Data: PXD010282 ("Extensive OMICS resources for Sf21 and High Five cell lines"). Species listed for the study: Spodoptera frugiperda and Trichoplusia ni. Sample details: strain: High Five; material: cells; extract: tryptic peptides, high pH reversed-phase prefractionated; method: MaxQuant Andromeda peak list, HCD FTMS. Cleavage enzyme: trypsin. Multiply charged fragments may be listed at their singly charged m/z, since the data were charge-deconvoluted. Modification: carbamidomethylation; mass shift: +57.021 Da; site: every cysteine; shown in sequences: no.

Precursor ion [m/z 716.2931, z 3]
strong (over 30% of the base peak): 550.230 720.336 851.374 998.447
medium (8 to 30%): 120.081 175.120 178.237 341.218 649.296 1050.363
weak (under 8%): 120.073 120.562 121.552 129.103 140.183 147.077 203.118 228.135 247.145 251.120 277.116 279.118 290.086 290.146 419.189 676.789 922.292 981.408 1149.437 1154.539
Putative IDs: {"ECTGEQCGAGVFMAVMEDR": "99%"}
Mods: only the fixed ones; Formula: C85H135N25O32S4; Theoretical neutral mass: 2145.8588 Da; Intensity explained: 84%; Cleavages seen: 12 of 18; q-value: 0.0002; Measured neutral mass: 2145.857 Da
Annotated peaks: 175.120 = y1, 290.146 = y2, 419.189 = y3, 550.230 = y4, 649.296 = y5, 720.336 = y6, 851.374 = y7, 998.447 = y8, 1154.539 = y10, 290.086 = b2, 922.292 = b8, 1050.363 = b10, 1149.437 = b11, 981.408 = y8-NH3, 228.135 = int(AGV), 247.145 = int(VF), 251.120 = int(FM-CO), 279.118 = int(FM), 120.081 = Imm-F